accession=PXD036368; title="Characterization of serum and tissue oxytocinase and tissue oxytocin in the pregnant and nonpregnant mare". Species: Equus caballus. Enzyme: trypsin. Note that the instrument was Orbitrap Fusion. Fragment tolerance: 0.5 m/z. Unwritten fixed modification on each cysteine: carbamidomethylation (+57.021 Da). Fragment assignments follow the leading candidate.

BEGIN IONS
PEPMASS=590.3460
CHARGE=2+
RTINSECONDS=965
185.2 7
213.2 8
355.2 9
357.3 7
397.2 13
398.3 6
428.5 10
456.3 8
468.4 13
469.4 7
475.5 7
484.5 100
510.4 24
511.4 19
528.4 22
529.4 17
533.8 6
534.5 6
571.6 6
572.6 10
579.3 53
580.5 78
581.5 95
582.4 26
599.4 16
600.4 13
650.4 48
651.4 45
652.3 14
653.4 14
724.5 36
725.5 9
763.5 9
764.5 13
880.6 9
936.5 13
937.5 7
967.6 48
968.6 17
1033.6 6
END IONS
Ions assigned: a2+ = 185.2, b2+ = 213.2, y3+ = 355.2, b4+ = 357.3, a5+ = 428.5, b5+ = 456.3, y4+ = 468.4, y10-H2O++ = 475.5, y10++ = 484.5, y11++ = 533.8, precursor-H2O++ = 581.5, y6+ = 653.4, y7+ = 724.5, y7+ isotope = 725.5, y9+ = 880.6, y10+ = 967.6, y10+ isotope = 968.6, b11+ = 1033.6
Candidate: LVSGVANALAHK, 99%
PTMs: none
Formula: C52H90N16O15
Calculated monoisotopic mass: 1178.6772 Da
Protein match: Globin B1 (LOC100068926, F6RF57)
Organism: Equus caballus